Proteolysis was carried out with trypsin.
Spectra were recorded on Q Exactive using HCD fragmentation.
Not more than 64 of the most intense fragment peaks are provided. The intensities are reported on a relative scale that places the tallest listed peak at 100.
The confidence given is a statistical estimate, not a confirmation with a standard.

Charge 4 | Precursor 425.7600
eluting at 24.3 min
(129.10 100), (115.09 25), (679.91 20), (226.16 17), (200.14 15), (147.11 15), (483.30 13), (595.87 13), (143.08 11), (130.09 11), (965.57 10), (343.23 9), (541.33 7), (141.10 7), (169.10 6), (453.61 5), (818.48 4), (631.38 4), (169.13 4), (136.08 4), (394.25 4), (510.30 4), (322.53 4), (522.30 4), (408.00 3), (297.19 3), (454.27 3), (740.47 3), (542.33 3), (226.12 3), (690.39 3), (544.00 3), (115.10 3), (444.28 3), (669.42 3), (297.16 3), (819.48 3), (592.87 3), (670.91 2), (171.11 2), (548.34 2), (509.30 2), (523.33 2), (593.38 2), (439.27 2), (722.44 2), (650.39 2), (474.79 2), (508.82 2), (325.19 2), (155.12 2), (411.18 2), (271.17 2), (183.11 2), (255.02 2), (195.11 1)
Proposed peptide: AAAKPAPKPQAKPTPVK
P(correct): 0.99
Mods: none; Precursor mass error: -2.1 ppm; Share of listed intensity explained: 86%; Cleavages seen: 12 of 16; Precursor neutral mass: 1699.011 Da
Assigned peaks:
115.09 → a2
129.10 → y1-18
130.09 → y1-17
141.10 → internal PA-28
143.08 → b2
147.11 → y1
169.10 → internal PA
200.14 → internal AK
226.12 → internal PQ
226.16 → internal KP
271.17 → y5^2
297.16 → internal PQA
297.19 → internal AKP
322.53 → y9^3
325.19 → b4-17
343.23 → y3
394.25 → internal KPAP
408.00 → y16^4
439.27 → b5
444.28 → y4
453.61 → y13^3
474.79 → y9-17^2
483.30 → y9^2
510.30 → b6
522.30 → internal PKPQA
523.33 → y5-18
541.33 → y5
595.87 → y11^2
631.38 → y12^2
650.39 → internal PKPQAK
669.42 → y6
670.91 → y13-18^2
679.91 → y13^2
740.47 → y7
965.57 → y9